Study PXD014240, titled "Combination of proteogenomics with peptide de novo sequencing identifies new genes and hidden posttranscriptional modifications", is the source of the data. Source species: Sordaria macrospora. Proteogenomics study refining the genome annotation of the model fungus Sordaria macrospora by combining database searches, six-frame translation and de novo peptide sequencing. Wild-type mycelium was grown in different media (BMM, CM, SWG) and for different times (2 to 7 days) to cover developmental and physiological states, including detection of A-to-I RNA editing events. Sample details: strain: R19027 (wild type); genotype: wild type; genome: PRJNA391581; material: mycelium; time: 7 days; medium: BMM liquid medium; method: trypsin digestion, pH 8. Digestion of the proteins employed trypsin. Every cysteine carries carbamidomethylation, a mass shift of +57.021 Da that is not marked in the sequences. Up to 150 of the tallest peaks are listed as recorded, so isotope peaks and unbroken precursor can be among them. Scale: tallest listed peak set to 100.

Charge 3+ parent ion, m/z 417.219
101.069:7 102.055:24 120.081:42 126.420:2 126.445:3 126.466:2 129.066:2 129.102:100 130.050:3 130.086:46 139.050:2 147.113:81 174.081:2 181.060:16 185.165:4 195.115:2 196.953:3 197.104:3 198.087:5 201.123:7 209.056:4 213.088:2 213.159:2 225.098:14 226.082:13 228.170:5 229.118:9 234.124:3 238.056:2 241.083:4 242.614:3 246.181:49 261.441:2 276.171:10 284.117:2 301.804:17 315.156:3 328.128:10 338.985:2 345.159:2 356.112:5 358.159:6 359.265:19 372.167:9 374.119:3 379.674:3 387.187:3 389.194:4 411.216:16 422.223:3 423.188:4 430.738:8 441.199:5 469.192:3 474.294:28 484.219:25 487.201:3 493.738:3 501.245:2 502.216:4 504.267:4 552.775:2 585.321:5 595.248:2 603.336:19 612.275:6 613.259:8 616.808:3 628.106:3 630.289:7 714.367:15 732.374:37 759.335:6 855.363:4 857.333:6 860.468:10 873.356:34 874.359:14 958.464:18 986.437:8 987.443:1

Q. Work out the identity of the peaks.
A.
mz,ion
147.11,y1 +K
246.18,y2 +V
359.27,y3 +I
474.29,y4 +D
603.34,y5 +E
732.37,y6 +E
860.47,y7 +K
430.74,y7(2+)
504.27,y8(2+) +F
129.10,y1-H2O
130.09,y1-NH3
228.17,y2-H2O
585.32,y5-H2O
714.37,y6-H2O
422.22,y7-NH3(2+)
552.78,y9-NH3(2+)
225.10,b2-H2O
226.08,b2-NH3
372.17,b3-H2O
501.25,b4-NH3
630.29,b5-NH3
315.16,b5-H2O(2+)
759.34,b6-NH3
379.67,b6-H2O(2+)
873.36,b7-H2O
493.74,b8-H2O(2+)
101.07,a1
411.22,precursor-H2O(3+)
185.17,internal IV-CO
201.12,internal DI-CO
213.16,internal IV
229.12,internal DI
276.17,internal FK
356.11,internal EED-H2O
358.16,internal EDI
374.12,internal EED
387.19,internal KEE
487.20,internal EEDI
502.22,internal KEED
102.06,imm(E)
120.08,imm(F)
874.36,b7-H2O+i

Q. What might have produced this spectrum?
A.
  QNFKEEDIVK | confident, 99%

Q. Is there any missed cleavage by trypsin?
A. 1 missed: after K4.

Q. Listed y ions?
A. y1, y2, y3, y4, y5, y6, y7 and y8.